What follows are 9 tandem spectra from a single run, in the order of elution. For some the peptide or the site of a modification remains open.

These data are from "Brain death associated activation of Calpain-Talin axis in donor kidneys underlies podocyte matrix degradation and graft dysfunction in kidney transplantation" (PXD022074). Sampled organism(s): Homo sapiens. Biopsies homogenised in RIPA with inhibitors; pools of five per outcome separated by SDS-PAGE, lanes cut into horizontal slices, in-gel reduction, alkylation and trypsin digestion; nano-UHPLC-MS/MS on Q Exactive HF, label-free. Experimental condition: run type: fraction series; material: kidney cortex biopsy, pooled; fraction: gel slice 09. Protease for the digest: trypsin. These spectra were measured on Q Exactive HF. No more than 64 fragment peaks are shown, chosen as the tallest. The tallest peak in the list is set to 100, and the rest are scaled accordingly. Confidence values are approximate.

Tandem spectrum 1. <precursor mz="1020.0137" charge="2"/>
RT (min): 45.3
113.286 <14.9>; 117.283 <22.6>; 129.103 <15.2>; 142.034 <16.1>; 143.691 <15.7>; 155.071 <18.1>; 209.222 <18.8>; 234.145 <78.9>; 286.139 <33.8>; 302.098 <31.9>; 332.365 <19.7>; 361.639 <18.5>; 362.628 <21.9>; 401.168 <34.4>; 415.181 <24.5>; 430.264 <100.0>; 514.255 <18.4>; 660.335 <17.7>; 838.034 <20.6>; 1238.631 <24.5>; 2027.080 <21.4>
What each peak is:
ion	m/z
y2 +SK	234.145
y4 +PV	430.264
y11	1238.631
b3 +IN[Deamidated]G	286.139
b4 +E	415.181
b5 +V	514.255
y1-H2O	129.103
int(N[Deamidated]GE)	302.098
int(N[Deamidated]GEV)	401.168
Sequences that fit: {"IN[Deamidated]GEVSSISSKFETEPVSK": "probable"}
Error: +1.1 ppm | Source protein: CD2-associated protein (CD2AP, Q9Y5K6) | Location: 426-444 | Organism: Homo sapiens | Observed mass: 2038.013 Da | Residues whose order the peaks leave open: I1-G3, S6-I8, S9-E15, P16-V17, S18-K19

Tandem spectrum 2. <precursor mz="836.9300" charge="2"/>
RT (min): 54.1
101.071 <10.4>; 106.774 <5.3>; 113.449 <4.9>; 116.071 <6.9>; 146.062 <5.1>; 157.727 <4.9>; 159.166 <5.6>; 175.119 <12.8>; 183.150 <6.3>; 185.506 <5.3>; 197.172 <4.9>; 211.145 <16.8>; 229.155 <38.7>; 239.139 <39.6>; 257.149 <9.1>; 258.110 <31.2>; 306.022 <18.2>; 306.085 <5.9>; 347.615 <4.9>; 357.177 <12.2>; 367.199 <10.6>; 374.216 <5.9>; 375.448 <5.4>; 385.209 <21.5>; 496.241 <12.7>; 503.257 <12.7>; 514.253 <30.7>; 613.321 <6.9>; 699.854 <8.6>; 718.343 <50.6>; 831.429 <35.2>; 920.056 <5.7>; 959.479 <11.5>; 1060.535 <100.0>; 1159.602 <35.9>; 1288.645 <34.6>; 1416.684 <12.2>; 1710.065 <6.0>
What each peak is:
ion	m/z
y1 +R	175.119
y3 +AQ	374.216
y4 +E	503.257
y6 +SQ	718.343
y7 +L	831.429
y8 +Q	959.479
y9 +T	1060.535
y10 +V	1159.602
y11 +E	1288.645
y12 +Q	1416.684
b2 +[Acetyl]-TL	257.149
b3 +Q	385.209
b4 +E	514.253
b5 +V	613.321
y12-H2O 2+	699.854
b2-H2O	239.139
b3-H2O	367.199
b4-H2O	496.241
a1	116.071
a2	229.155
int(QE)	258.110
int(QEV)	357.177
imm. Q	101.071
Sequences that fit: {"[Acetyl]-TLQEVTQLSQEAQR": "probable"}
Error: +1.6 ppm | Source protein: Trifunctional enzyme subunit alpha, mitochondrial (HADHA, P40939) | Location: 112-125 | Organism: Homo sapiens | Observed mass: 1671.845 Da | Residues whose order the peaks leave open: T1-L2, S9-Q10, A12-Q13

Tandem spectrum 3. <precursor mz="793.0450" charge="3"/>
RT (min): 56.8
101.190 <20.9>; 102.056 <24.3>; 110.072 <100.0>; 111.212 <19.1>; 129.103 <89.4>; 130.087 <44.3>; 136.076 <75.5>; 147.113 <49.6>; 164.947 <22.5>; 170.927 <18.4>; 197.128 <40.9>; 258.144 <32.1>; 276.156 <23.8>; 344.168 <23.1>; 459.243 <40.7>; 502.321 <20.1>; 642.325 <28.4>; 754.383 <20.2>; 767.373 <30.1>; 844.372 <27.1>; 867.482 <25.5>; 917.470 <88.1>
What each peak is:
ion	m/z
y1 +K	147.113
y2 +E	276.156
y4 +LL	502.321
y7 +HYD	917.470
y7 2+	459.243
y12 2+	767.373
b2 +[Delta:H(2)C(2)]-VA	197.128
b3 +M[Oxidation]	344.168
b7	844.372
y1-H2O	129.103
y1-NH3	130.087
y2-H2O	258.144
imm. E	102.056
imm. H	110.072
imm. Y	136.076
Sequences that fit: {"[Delta:H(2)C(2)]-VAM[Oxidation]SHFEPNEYIHYDLLEK": "uncertain"}
Observed mass: 2376.113 Da

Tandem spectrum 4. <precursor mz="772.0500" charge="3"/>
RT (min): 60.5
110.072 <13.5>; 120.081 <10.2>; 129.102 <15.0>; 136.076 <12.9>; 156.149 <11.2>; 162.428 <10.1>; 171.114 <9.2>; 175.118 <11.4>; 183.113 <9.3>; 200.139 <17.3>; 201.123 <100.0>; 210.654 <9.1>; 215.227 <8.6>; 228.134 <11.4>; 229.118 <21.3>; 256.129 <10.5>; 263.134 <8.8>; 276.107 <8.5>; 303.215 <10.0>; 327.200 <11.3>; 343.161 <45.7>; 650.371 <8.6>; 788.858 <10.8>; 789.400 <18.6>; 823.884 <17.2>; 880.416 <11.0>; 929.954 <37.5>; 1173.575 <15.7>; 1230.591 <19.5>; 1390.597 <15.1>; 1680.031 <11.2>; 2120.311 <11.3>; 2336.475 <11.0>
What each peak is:
ion	m/z
y2 +RK	303.215
y6	789.400
y9 +PC[Propionamide]I	1173.575
y10 +G	1230.591
y14 2+	823.884
y15 2+ +L	880.416
y16 2+ +V	929.954
b2 +DL	229.118
b4 +GG	343.161
y1-H2O	129.102
a2	201.123
int(LG)	171.114
int(LGG)	228.134
int(GGIV)	327.200
Sequences that fit: {"DLGGIVLANAC[Carbamidomethyl]GPC[Propionamide]IGQWDRK": "uncertain"}
Observed mass: 2313.128 Da

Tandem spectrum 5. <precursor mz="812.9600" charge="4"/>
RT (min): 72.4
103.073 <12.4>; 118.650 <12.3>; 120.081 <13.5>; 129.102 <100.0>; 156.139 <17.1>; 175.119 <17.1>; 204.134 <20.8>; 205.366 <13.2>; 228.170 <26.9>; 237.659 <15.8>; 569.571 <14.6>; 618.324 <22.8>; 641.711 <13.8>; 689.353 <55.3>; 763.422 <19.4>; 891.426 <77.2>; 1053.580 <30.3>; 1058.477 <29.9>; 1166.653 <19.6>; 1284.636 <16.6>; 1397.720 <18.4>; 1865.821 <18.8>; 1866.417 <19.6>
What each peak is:
ion	m/z
y1 +R	175.119
y4 2+ +VLS	237.659
y9	1053.580
y10 +L	1166.653
imm. F	120.081
Sequences that fit: {"KGIVNEQFLLQRLADGAIDLYAM[Oxidation]VVVLSR picked at isotope +1": "uncertain"}
Observed mass: 3247.811 Da (M+1 peak)

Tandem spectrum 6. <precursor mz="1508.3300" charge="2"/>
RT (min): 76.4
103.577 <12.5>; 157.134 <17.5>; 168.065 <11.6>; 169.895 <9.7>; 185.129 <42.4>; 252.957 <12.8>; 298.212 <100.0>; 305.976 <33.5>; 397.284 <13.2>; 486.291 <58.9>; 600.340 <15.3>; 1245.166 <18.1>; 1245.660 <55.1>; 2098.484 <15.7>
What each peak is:
ion	m/z
y4	486.291
y5 +N	600.340
y21 2+	1245.166
b2 +AL	185.129
b3 +L	298.212
b4 +V	397.284
a2	157.134
y21 2+ iso1	1245.660
Sequences that fit: {"ALLVEPVINSYLLAERDLYLENPEIK picked at isotope +1": "uncertain"}
Observed mass: 3014.645 Da (M+1 peak)

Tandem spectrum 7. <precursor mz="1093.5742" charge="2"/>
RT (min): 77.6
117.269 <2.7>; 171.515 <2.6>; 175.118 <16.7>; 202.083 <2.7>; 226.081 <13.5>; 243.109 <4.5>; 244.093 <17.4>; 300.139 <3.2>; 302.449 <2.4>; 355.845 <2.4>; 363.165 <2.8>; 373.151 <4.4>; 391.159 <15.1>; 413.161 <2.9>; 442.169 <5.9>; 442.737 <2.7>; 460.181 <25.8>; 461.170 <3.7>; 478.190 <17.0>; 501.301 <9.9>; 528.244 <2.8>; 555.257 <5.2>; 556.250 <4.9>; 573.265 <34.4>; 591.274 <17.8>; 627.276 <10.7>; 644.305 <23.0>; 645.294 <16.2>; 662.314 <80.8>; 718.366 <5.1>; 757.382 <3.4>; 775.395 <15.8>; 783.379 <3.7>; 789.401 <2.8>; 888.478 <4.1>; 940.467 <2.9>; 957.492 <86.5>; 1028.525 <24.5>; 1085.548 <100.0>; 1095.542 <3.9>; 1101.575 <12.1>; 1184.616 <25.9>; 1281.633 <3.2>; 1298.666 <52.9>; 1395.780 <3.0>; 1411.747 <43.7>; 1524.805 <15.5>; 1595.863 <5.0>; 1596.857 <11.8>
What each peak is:
ion	m/z
y1 +R	175.118
y7	718.366
y8 +A	789.401
y10 +PA	957.492
y11 +A	1028.525
y12 +G	1085.548
y13 +V	1184.616
y14 +N	1298.666
y15 +L	1411.747
y16 +I	1524.805
y17 +A	1595.863
b2 +[Acetyl]-SN	244.093
b3 +F	391.159
b4 +S	478.190
b5 +L	591.274
b6 +A	662.314
b7 +I	775.395
b8 +L	888.478
b10 +NV	1101.575
y10-NH3	940.467
y14-NH3	1281.633
b2-H2O	226.081
b3-H2O	373.151
b4-H2O	460.181
b4-NH3	461.170
b5-H2O	573.265
b6-H2O	644.305
b6-NH3	645.294
b7-H2O	757.382
a3	363.165
Sequences that fit: {"[Acetyl]-SNFSLAILNVGAPAAGMNAAVR": "probable"}
Error: +1.1 ppm | Source protein: ATP-dependent 6-phosphofructokinase, liver type (PFKL, P17858) | Location: 398-419 | Organism: Homo sapiens | Observed mass: 2185.134 Da | Residues whose order the peaks leave open: S1-N2, P13-A14, G16-V21

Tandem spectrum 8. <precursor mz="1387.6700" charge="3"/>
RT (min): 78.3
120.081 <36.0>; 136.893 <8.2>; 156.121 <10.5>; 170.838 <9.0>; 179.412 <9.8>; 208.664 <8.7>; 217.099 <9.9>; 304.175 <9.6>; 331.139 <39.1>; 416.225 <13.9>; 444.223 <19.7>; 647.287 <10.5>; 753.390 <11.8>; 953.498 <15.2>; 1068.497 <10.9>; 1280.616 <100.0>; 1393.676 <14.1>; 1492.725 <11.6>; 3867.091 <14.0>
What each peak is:
ion	m/z
y6	753.390
y8 +TV	953.498
y11 +PDD	1280.616
y12 +L	1393.676
b4-H2O	331.139
b5-H2O	444.223
imm. F	120.081
Sequences that fit: {"GGFSIFWADDGLDTGDLLLQKEC[Carbamidomethyl]EVLPDDTVSTLYNR picked at isotope +1": "uncertain"}
Observed mass: 4159.988 Da (M+1 peak)

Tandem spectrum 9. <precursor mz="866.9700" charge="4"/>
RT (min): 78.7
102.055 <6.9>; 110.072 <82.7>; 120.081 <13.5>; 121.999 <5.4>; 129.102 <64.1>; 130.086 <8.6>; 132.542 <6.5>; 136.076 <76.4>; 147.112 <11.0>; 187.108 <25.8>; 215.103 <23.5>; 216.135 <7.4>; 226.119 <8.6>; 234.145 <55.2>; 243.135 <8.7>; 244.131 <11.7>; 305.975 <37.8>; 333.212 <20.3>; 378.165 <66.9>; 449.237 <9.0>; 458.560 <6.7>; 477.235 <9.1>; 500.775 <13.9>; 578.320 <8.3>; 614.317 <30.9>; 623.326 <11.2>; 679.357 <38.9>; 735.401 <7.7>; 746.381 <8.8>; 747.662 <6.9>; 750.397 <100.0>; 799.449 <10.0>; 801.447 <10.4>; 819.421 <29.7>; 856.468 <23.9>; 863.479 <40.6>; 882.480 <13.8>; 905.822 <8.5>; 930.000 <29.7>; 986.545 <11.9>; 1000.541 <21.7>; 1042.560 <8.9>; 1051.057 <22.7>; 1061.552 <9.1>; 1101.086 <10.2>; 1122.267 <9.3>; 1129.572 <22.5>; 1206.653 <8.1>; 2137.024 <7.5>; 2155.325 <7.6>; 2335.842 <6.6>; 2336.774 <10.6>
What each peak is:
ion	m/z
y1 +K	147.112
y2 +S	234.145
y3 +V	333.212
y6 +SSA	578.320
y7 +T	679.357
y8 +A	750.397
y9 +I	863.479
y10 +H	1000.541
y10 2+	500.775
y11 +E	1129.572
y14 2+ +LNL	735.401
y15 2+ +K	799.449
y16 2+ +N	856.468
y17 2+ +F	930.000
y18 2+ +I	986.545
y19 2+ +E	1051.057
b2 +VD	215.103
b3 +Y	378.165
b4 +V	477.235
b7 +DKV	819.421
b9 +LE	1061.552
b13 2+	746.381
y1-H2O	129.102
y1-NH3	130.086
y2-H2O	216.135
y19-NH3 2+	1042.560
b11-H2O 2+	623.326
a2	187.108
a4	449.237
int(LE)	243.135
int(DK)	244.131
imm. E	102.055
imm. H	110.072
imm. F	120.081
imm. Y	136.076
Sequences that fit: {"VDYVDKVLETTVEIFNKLNLEHIATSSAVSK picked at isotope +2": "secure"}
Source protein: Vacuolar protein sorting-associated protein 35 (VPS35, Q96QK1) | Location: 366-396 | Organism: Homo sapiens | Observed mass: 3463.851 Da (M+2 peak) | Residues whose order the peaks leave open: V1-D2, D5-V7, L8-E9, T10-V12, L18-L20, S26-A28